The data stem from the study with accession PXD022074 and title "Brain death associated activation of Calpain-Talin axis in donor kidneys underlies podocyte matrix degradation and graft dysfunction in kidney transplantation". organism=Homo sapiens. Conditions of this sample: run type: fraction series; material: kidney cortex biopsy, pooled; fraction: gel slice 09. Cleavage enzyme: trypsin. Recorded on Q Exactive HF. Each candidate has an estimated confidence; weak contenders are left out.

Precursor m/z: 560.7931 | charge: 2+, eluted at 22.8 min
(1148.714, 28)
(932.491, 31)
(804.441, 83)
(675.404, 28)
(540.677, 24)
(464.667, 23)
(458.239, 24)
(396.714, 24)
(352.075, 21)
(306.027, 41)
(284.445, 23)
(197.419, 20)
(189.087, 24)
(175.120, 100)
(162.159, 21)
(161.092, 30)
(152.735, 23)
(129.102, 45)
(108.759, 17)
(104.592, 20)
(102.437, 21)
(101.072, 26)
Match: TSQEIQMKR
Reliability: 70%
Next best: TSQELQMKR, 25%
What each peak is (first sequence): 101.072 is immonium Q, 161.092 is a2, 175.120 is y1, 189.087 is b2, 458.239 is y7-NH3^2+, 675.404 is y5, 804.441 is y6, 932.491 is y7